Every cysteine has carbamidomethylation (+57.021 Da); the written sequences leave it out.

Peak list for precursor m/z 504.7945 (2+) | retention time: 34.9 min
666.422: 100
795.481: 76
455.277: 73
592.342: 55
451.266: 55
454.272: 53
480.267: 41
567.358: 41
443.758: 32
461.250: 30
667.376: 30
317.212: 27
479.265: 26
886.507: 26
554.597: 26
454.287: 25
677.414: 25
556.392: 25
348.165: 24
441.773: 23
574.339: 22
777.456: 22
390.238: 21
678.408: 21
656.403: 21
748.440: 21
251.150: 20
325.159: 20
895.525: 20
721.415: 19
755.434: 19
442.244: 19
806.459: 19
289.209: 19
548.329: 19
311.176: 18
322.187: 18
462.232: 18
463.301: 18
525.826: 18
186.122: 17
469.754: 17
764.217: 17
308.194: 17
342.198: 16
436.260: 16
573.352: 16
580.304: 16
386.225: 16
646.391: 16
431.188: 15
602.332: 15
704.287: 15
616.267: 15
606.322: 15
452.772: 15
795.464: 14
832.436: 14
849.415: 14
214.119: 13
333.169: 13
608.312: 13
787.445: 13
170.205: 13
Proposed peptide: NVEVLHLGK (99%)
Formula: C45H77N13O13; Mass error: -1.9 ppm; Matched intensity: 20%; Taxon: Homo sapiens; Precursor neutral mass: 1007.574 Da; Order taken from the database: N1-V2, L7-K9
Fragment annotation:
666.422: 100 = y6
795.481: 76 = n/a
455.277: 73 = n/a
592.342: 55 = n/a
451.266: 55 = n/a
454.272: 53 = y4
480.267: 41 = n/a
567.358: 41 = y5
443.758: 32 = n/a
461.250: 30 = n/a
667.376: 30 = n/a
317.212: 27 = y3
479.265: 26 = n/a
886.507: 26 = n/a
554.597: 26 = n/a
454.287: 25 = n/a
677.414: 25 = n/a
556.392: 25 = n/a
348.165: 24 = n/a
441.773: 23 = n/a
574.339: 22 = n/a
777.456: 22 = y7-H2O
390.238: 21 = n/a
678.408: 21 = n/a
656.403: 21 = n/a
748.440: 21 = n/a
251.150: 20 = n/a
325.159: 20 = n/a
895.525: 20 = n/a
721.415: 19 = n/a
755.434: 19 = n/a
442.244: 19 = n/a
806.459: 19 = n/a
289.209: 19 = n/a
548.329: 19 = n/a
311.176: 18 = n/a
322.187: 18 = n/a
462.232: 18 = n/a
463.301: 18 = n/a
525.826: 18 = n/a
186.122: 17 = a2
469.754: 17 = n/a
764.217: 17 = n/a
308.194: 17 = n/a
342.198: 16 = n/a
436.260: 16 = y4-H2O
573.352: 16 = n/a
580.304: 16 = n/a
386.225: 16 = n/a
646.391: 16 = n/a
431.188: 15 = n/a
602.332: 15 = n/a
704.287: 15 = n/a
616.267: 15 = n/a
606.322: 15 = n/a
452.772: 15 = n/a
795.464: 14 = y7
832.436: 14 = n/a
849.415: 14 = n/a
214.119: 13 = b2
333.169: 13 = n/a
608.312: 13 = n/a
787.445: 13 = b7-H2O
170.205: 13 = n/a

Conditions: The sample was prepared from Homo sapiens. Recorded for this sample: strain: FreeStyle 293-F; material: cells; treatment: biotinylated GCGR agonist; dose: 1 µM; time: 10 min. For digestion, trypsin was used.